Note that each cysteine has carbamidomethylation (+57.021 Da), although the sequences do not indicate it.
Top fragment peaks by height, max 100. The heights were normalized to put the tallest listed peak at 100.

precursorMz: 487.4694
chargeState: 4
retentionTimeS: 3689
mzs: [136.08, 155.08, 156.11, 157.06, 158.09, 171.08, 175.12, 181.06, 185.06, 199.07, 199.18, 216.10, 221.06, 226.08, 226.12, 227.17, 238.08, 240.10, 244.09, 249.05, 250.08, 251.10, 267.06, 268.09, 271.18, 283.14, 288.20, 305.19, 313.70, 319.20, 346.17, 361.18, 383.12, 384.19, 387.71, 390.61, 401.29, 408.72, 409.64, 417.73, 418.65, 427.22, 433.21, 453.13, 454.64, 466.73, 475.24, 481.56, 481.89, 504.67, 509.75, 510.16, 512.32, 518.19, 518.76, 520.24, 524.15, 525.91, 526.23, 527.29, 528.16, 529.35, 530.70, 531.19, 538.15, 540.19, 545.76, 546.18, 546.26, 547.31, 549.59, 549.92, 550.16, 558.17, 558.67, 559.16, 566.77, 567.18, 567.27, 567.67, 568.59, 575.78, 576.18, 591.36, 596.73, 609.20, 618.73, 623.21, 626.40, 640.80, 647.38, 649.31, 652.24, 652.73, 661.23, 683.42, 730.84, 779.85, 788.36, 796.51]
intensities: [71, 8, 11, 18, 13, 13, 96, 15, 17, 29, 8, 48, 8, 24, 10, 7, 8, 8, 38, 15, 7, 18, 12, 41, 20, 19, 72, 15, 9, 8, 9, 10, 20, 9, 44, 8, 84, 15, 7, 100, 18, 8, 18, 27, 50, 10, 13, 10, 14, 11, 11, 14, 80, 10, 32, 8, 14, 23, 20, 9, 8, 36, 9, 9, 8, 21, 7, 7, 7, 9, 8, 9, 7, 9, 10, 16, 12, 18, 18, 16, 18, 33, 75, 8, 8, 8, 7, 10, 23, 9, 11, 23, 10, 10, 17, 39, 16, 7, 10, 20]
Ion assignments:
175.12 y1
288.20 y2
401.29 y3
529.35 y4
626.40 y5
313.70 y5^2
683.42 y6
796.51 y7
475.24 y8^2
518.76 y9^2
575.78 y10^2
649.31 y11^2
730.84 y12^2
788.36 y13^2
244.09 b2
158.09 y1-17
271.18 y2-17
512.32 y4-17
305.19 y5-17^2
466.73 y8-17^2
509.75 y9-18^2
566.77 y10-18^2
567.27 y10-17^2
640.80 y11-17^2
779.85 y13-17^2
226.08 b2-18
216.10 a2
155.08 internal GP
199.18 internal IL-28
226.12 internal PQ
227.17 internal IL
136.08 imm Y
First choice: NEGADYFNSDIGPQILR, carrying a calcium ion in place of two protons (+37.947 Da) at an undetermined site
Confidence: fairly confident
Protein match: Ribulose bisphosphate carboxylase large chain (rbcL, Q9TK52) | Protein positions: 435-451 | Measured neutral mass: 1945.848 Da

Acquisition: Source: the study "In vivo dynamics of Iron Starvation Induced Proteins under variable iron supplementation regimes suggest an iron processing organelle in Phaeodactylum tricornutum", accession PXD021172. The specimen is from Phaeodactylum tricornutum. The sample: material: cells. Proteolytic enzyme: trypsin. Which instrument? Q Exactive Plus.